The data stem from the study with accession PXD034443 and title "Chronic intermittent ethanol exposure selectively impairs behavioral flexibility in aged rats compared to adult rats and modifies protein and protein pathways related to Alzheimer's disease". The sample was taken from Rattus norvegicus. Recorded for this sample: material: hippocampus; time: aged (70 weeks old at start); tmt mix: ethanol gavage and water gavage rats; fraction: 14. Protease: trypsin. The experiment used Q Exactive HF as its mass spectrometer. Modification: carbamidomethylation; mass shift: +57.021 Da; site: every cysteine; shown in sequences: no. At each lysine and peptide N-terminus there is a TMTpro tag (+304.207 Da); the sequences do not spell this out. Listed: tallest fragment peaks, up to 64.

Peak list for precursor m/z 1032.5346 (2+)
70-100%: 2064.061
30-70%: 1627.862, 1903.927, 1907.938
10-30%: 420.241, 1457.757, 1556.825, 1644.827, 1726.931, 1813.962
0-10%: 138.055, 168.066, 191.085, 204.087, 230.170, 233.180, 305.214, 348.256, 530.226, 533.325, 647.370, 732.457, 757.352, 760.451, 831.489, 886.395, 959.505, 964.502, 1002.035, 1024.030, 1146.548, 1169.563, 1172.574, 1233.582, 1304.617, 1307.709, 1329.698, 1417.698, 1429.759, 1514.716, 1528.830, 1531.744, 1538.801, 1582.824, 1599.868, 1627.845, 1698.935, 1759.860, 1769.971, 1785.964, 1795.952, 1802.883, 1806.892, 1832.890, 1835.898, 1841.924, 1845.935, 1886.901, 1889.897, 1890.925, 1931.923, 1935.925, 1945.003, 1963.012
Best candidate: DINLASFIEQVAVSMT and a sodium ion in place of a proton (+21.982 Da), position not fixed by the fragments
Confidence: 90%
Observed mass: 2063.055 Da
Ion assignments:
y8: 886.40
y10: 1146.55
y11: 1233.58
y12: 1304.62
y13: 1417.70
y14: 1531.74
y15: 1644.83
b1: 420.24
b2: 533.33
b3: 647.37
b4: 760.45
b5: 831.49
b9: 1329.70
b10: 1457.76
b11: 1556.83
b12: 1627.86
b13: 1726.93
b14: 1813.96
b15: 1945.00
y14-NH3: 1514.72
b11-H2O: 1538.80
b14-H2O: 1795.95
a4: 732.46
a10: 1429.76
a11: 1528.83
a12: 1599.87
a13: 1698.94
a14: 1785.96
prec-NH3++: 1024.03
prec: 2064.06
whole tag: 305.21